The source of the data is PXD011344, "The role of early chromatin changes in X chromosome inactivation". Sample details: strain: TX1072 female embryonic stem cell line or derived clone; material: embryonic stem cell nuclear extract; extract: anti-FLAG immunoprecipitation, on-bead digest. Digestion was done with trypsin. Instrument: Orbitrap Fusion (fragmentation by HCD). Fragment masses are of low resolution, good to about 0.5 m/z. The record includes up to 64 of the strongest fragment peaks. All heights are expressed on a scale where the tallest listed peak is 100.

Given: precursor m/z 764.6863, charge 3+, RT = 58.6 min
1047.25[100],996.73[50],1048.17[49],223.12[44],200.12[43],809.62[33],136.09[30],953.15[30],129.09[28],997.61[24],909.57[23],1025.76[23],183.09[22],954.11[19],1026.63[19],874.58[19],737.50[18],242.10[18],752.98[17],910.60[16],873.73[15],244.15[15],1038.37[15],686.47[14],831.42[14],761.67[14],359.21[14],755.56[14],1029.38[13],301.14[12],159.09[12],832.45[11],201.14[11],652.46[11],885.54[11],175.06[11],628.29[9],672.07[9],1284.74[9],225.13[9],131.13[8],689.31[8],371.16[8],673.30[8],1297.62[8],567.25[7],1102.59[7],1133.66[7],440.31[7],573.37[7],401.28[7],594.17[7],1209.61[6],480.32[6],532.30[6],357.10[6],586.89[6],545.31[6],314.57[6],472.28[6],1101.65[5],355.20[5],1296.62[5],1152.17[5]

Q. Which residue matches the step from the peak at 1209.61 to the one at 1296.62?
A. The gap is 87.01, which matches serine (S), residue mass 87.03.

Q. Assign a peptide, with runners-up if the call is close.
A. AQTSSAESSFSFCKEEVDALR [near certain]

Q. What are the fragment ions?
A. 175.06 is y(1), 183.09 is b(2)-17, 200.12 is b(2), 301.14 is b(3), 359.21 is y(3), 371.16 is b(4)-17, 480.32 is y(8)^2+, 573.37 is y(5), 809.62 is y(14)^2+, 831.42 is y(7), 873.73 is y(15)^2+, 909.57 is y(16)^2+, 953.15 is y(17)^2+, 996.73 is y(18)^2+, 1047.25 is y(19)^2+, 1209.61 is y(10), 1296.62 is y(11)

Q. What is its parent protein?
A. Mitotic spindle assembly checkpoint protein MAD1 (Mad1l1, Q9WTX8), residues 482 to 502.